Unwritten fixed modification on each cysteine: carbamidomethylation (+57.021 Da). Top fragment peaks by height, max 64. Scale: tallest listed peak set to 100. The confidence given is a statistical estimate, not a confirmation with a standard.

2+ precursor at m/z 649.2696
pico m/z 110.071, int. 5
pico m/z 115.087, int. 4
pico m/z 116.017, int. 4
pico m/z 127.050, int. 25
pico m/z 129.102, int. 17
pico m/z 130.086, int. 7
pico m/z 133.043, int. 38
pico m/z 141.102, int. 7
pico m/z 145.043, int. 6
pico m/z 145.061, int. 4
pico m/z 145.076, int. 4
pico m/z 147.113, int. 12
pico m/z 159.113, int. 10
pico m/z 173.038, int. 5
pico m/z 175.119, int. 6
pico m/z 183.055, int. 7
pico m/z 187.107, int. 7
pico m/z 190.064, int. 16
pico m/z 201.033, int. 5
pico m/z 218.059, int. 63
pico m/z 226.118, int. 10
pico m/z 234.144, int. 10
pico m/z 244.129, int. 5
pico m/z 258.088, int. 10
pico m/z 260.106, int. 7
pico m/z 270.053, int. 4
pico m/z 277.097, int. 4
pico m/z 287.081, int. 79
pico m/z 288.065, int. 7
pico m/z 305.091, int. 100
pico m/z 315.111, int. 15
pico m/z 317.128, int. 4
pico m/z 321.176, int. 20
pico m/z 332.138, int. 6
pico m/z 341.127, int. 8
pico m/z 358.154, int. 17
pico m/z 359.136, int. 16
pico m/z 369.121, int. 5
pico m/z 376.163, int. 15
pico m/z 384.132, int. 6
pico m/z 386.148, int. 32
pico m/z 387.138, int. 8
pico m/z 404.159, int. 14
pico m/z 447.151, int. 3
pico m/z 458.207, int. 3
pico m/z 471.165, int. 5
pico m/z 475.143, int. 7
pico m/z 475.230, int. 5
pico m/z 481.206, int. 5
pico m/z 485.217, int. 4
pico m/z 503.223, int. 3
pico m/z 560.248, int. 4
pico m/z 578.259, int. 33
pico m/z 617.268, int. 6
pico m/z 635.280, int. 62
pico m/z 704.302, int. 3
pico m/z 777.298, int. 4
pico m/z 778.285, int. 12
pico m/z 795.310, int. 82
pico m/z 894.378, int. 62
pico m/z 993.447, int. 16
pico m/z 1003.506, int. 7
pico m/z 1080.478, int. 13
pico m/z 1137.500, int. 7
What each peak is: 127.050 (int(GS-H2O)); 129.102 (y1-H2O); 130.086 (y1-NH3); 133.043 (a1); 145.061 (int(GS)); 147.113 (y1); 159.113 (int(SV-CO)); 187.107 (int(SV)); 190.064 (a2); 218.059 (b2); 226.118 (int(GSV-H2O)); 234.144 (y2); 244.129 (int(GSV)); 258.088 (int(PC)); 260.106 (int(VC)); 277.097 (a3); 287.081 (b3-H2O); 305.091 (b3); 315.111 (int(CGP)); 317.128 (int(VCG)); 321.176 (y3); 376.163 (a4); 386.148 (b4-H2O); 404.159 (b4); 475.143 (int(CGPC)); 475.230 (a5); 481.206 (y4); 485.217 (b5-H2O); 503.223 (b5); 560.248 (y5-H2O); 578.259 (y5); 617.268 (y6-H2O); 635.280 (y6); 777.298 (y7-H2O); 778.285 (y7-NH3); 795.310 (y7); 894.378 (y8); 993.447 (y9); 1080.478 (y10); 1137.500 (y11)
Candidate: CGSVVCGPCSSK
Match confidence: 99%
Modified residues: only the fixed ones
Share of listed intensity explained: 85%
Bond coverage: 11 of 11
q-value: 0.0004
Observed mass: 1296.525 Da
Residues whose order the peaks leave open: none

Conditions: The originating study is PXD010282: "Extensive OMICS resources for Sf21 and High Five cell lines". Species listed for the study: Spodoptera frugiperda and Trichoplusia ni. Recorded for this sample: strain: Sf21; material: cells; extract: tryptic peptides, high pH reversed-phase prefractionated; method: MaxQuant Andromeda peak list, HCD FTMS. Proteins were cut into peptides with trypsin. Note that fragments of known charge are reported as if singly charged.